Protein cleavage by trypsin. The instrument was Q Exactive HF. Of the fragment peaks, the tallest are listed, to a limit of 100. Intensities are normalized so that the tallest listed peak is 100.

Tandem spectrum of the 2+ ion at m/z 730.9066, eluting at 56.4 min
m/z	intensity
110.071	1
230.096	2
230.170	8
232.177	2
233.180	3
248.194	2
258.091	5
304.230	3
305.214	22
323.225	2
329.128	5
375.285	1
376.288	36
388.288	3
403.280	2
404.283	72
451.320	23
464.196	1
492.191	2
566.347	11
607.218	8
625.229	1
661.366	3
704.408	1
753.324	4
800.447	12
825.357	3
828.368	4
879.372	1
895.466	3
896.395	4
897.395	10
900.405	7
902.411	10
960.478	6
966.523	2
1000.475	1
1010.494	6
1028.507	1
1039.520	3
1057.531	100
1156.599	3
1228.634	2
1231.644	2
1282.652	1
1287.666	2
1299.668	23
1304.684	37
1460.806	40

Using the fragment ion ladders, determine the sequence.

The precursor sits at m/z 730.9066 with charge 2+, so the neutral mass is 1459.799 Da.

Here is the y series, read from the C-terminus and starting from water plus a proton (19.018):
y1 451.320: +432.302 = K(+304.21)
y2 566.347: +115.027 = D
y4 800.447: +234.100 = possibly A + Y, or F + S, or H + P
y5 960.478: +160.031 = C(+57.02)
y6 1057.531: +97.053 = P
Delta (MH+ - last y): 403.27 = V with the terminal +304.21

b series read N-terminus first; origin at a proton (1.007):
b1 404.283: +403.276 = V with the terminal +304.21
b3 661.366: +257.083 = possibly C(+57.02) + P, or E + Q
b5 895.466: +234.100 = possibly A + Y, or F + S, or H + P
b6 1010.494: +115.028 = D
Mass difference, last b ion to MH+ minus H2O: 432.30 = K(+304.21)

Together the steps give [+304.2071]-VPC[+57.0215][234.100]DK[+304.2071], with each open stretch written as its mass.

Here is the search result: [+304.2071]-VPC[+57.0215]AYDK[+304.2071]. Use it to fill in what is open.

AY weighs 234.100, for the gap of 234.100.
Peptide mass: 1459.799 Da (calculated).

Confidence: 0.98
Annotation: y6 = 1057.53 | b1 = 404.28 | precursor = 1460.81 | a1 = 376.29 | y1 = 451.32 | cleaved tag = 305.21 | y4 = 800.45 | y2 = 566.35 | int. PC[+57.0215]AYD = 607.22 | y5 = 960.48 | b6 = 1010.49 | int. PC[+57.0215]A = 329.13 | int. PC[+57.0215] = 258.09 | b5 = 895.47 | b3 = 661.37 | y6-H2O = 1039.52 | int. PC[+57.0215]AY = 492.19 | int. PC[+57.0215]-CO = 230.10